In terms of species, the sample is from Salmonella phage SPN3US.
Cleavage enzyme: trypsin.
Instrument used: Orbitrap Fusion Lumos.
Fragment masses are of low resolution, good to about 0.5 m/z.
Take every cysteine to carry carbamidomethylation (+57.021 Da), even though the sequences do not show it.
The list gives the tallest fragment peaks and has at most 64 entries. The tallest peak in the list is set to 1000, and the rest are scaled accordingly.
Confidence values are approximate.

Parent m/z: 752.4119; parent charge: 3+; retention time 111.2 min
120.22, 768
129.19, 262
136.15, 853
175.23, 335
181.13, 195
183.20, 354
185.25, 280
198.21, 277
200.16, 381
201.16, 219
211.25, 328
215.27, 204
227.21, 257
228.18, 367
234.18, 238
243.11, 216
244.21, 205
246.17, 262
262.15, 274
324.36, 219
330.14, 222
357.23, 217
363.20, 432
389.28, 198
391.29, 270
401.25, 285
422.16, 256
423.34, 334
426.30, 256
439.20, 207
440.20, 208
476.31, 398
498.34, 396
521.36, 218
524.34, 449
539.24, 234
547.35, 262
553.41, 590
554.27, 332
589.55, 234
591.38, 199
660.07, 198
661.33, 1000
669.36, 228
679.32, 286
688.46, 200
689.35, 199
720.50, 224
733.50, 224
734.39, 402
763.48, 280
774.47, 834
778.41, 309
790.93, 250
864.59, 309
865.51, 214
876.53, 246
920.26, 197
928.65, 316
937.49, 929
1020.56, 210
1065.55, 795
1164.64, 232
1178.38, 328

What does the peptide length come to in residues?
21 amino acid residues.

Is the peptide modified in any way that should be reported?
Negative.

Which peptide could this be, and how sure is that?
GSAPLINDPLLVQYINALGMR
Certainty: 99%
Runners-up: -

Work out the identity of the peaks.
  661.33 y(6)
  937.49 y(8)
  136.15 imm Y
  774.47 y(7)
  1065.55 y(9)
  363.20 y(3)
  476.31 y(4)
  175.23 y(1)
  547.35 y(5)
  426.30 b(5)
  539.24 b(6)
  1164.64 y(10)
  521.36 b(6)-H2O
  1020.56 y(18)++
  660.07 b(13)++

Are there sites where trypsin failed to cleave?
Missed cleavages: none.

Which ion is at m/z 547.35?
The peak at m/z 547.35 is the ion y(5), which here means the last 5 residues (ALGMR), charge 1+.

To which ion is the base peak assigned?
The identity of the m/z 661.33 peak is y(6): the last 6 residues (NALGMR), charge 1+.